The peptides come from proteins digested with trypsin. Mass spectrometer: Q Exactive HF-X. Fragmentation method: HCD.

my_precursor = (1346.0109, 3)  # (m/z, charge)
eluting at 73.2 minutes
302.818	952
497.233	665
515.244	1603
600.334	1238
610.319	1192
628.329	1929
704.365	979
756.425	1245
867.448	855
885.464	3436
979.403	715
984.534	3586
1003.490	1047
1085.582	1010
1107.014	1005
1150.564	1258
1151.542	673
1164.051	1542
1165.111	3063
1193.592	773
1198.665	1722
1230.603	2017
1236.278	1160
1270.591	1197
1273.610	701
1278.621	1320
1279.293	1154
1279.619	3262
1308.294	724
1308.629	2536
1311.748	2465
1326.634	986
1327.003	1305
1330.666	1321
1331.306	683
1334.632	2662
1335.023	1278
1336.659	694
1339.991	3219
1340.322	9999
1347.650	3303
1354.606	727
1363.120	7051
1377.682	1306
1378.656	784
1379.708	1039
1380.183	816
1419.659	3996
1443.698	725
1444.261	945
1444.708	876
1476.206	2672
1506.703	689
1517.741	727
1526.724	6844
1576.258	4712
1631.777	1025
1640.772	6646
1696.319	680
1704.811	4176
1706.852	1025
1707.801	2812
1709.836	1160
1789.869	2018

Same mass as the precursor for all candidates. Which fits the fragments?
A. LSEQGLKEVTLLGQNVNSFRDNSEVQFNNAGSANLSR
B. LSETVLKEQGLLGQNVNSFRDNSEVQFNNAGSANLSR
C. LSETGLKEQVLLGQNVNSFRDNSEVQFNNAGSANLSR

LSEQGLKEVTLLGQNVNSFRDNSEVQFNNAGSANLSR, candidate A.

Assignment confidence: 99%
Interpreted peaks: 497.233 = b5-H2O; 515.244 = b5; 600.334 = a6; 610.319 = b6-H2O; 628.329 = b6; 704.365 = y7; 756.425 = b7; 867.448 = b8-H2O; 885.464 = b8; 984.534 = b9; 1003.490 = y10; 1085.582 = b10; 1107.014 = y20(2+); 1150.564 = y11; 1164.051 = y21(2+); 1165.111 = b21(2+); 1198.665 = b11; 1236.278 = y34(3+); 1270.591 = y23(2+); 1278.621 = y12; 1279.293 = y35(3+); 1279.619 = y35(3+) 13C; 1311.748 = b12; 1334.632 = y24(2+); 1339.991 = p-H2O(3+); 1340.322 = p-NH3(3+); 1354.606 = y25-NH3(2+); 1363.120 = y25(2+); 1377.682 = y13; 1379.708 = b25(2+); 1419.659 = y26(2+); 1476.206 = y27(2+); 1506.703 = y14; 1517.741 = y28-H2O(2+); 1526.724 = y28(2+); 1576.258 = y29(2+); 1631.777 = y30-H2O(2+); 1640.772 = y30(2+); 1696.319 = y31-NH3(2+); 1707.801 = y16; 1789.869 = y33(2+)